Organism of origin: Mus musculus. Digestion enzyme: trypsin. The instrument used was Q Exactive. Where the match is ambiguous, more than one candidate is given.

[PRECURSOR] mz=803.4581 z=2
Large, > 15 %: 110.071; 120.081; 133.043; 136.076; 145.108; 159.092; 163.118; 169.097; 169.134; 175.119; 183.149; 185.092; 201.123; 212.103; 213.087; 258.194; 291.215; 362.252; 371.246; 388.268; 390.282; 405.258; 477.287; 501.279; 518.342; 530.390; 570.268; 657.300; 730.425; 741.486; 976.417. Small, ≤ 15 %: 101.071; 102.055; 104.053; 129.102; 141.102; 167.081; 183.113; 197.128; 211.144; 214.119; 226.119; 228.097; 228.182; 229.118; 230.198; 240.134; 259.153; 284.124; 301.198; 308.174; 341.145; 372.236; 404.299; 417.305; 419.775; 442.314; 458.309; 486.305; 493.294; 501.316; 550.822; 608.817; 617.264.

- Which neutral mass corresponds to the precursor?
  The m/z less the proton mass (1.00728), all multiplied by 2, is 1604.902 Da.

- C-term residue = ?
  Lysine, symbol K.

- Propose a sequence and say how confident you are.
  [iTRAQ4plex]-LVEC[Carbamidomethyl]LETVLNK[iTRAQ4plex]
Match probability: 99%

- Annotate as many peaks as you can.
  immonium E at 102.055, immonium C(cam) at 133.043, cleaved tag at 145.108, a1 at 230.198, b1 at 258.194, y1 at 291.215, y2 at 405.258, a3 at 458.309, b3 at 486.305, y3-NH3 at 501.316, y3 at 518.342

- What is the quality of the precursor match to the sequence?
  From the calculated m/z, 803.4598, an error of -2.2 ppm follows.

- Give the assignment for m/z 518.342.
  The ion y3 gives the peak at m/z 518.342; it corresponds to the last 3 residues (LNK), charge 1+.

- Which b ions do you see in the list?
  b1 and b3.